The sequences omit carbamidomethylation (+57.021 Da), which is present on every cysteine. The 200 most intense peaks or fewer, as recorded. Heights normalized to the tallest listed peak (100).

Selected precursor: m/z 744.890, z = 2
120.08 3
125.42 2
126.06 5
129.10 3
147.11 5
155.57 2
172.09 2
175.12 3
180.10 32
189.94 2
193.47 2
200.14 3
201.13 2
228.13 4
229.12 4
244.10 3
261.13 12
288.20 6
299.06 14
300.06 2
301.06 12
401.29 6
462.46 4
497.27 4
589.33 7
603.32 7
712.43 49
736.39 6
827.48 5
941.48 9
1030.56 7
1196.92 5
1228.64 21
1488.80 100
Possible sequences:
#1 LM(ox)SSLNDPVDILR 99%
Mods: oxidation on M2
Elemental formula: C63H109N17O22S
Explained intensity: 31%
Stretches of unproven order: L1-M2, S3-N6, P8-D10
Peak assignments: 175.12 y1 | 261.13 b2 | 288.20 y2 | 401.29 y3 | 712.43 y6 | 736.39 prec-NH3^2+ | 827.48 y7 | 1228.64 y11

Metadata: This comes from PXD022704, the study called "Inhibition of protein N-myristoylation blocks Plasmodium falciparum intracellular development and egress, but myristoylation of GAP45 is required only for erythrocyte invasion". The sample was sourced from Plasmodium falciparum 3D7. Sample conditions: strain: 3D7; material: schizont-stage parasites (saponin-lysed infected erythrocytes); treatment: vehicle (DMSO); time: 11 hours labelling, 34 to 45 hours post-invasion; medium: RPMI 1640 with Albumax II; extract: YnMyr-labelled proteins, neutravidin enriched. The peptides come from proteins digested with trypsin. Instrument: Q Exactive.